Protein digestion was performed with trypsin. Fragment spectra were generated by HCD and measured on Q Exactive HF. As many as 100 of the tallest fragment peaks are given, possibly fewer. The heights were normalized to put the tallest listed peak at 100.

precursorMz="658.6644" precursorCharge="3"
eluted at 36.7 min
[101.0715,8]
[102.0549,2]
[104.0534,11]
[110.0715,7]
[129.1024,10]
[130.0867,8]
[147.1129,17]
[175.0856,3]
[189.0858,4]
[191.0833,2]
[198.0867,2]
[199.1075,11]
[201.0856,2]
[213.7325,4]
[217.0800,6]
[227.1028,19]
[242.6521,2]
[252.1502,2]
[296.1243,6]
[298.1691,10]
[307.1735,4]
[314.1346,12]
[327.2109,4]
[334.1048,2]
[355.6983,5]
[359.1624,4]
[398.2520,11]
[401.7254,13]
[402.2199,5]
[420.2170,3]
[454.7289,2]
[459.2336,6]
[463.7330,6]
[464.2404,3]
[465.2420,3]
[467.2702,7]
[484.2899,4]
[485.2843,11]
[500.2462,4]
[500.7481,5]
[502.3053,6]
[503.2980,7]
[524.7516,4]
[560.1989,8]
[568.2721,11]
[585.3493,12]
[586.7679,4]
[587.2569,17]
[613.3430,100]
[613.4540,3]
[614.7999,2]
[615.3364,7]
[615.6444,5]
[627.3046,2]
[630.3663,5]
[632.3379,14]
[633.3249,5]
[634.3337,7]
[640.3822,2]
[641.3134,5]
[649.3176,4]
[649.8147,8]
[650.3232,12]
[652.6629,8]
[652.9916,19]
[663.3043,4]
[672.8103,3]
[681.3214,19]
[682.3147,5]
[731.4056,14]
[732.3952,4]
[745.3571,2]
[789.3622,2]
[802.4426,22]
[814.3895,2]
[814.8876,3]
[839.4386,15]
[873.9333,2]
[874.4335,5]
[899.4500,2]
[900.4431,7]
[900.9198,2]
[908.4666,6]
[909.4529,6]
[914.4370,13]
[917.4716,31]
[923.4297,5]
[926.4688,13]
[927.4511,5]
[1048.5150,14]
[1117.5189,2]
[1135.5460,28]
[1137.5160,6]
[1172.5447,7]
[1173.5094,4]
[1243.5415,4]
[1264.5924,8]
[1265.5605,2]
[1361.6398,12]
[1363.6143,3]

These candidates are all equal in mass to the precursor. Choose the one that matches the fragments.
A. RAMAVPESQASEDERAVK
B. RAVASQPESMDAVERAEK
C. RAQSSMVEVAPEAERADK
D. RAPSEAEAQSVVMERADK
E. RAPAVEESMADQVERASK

Answer B: RAVASQPESMDAVERAEK.

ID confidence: 99%
Marked peaks:
- imm. Q, 101.0715
- imm. E, 102.0549
- imm. M, 104.0534
- y1-H2O, 129.1024
- y1-NH3, 130.0867
- y1, 147.1129
- int. ES-CO, 189.0858
- int. PE-CO, 199.1075
- int. AE, 201.0856
- int. ES, 217.0800
- int. PE, 227.1028
- y4^2, 252.1502
- int. PES-H2O, 296.1243
- b6-H2O^2, 298.1691
- b6^2, 307.1735
- int. PES, 314.1346
- b3, 327.2109
- int. SMD, 334.1048
- b7^2, 355.6983
- b4, 398.2520
- y7^2, 401.7254
- b8^2, 420.2170
- b9-H2O^2, 454.7289
- y8^2, 459.2336
- b9^2, 463.7330
- b5-H2O, 467.2702
- b5, 485.2843
- y4, 503.2980
- y9^2, 524.7516
- int. PESMD, 560.1989
- y10^2, 568.2721
- a6, 585.3493
- b11^2, 586.7679
- b6, 613.3430
- y5, 632.3379
- parent-H2O^3, 652.6629
- parent-NH3^3, 652.9916
- b13-NH3^2, 663.3043
- y12-NH3^2, 672.8103
- y12^2, 681.3214
- y6, 731.4056
- y13^2, 745.3571
- y7, 802.4426
- b15^2, 814.3895
- b15^2+i, 814.8876
- b8, 839.4386
- y16^2, 873.9333
- y8-H2O, 899.4500
- y8-NH3, 900.4431
- y17-NH3^2, 900.9198
- b9-H2O, 908.4666
- y17^2, 909.4529
- b17^2, 914.4370
- y8, 917.4716
- b9, 926.4688
- y9, 1048.5150
- y10-H2O, 1117.5189
- y10, 1135.5460
- b11, 1172.5447
- y11, 1264.5924
- y12, 1361.6398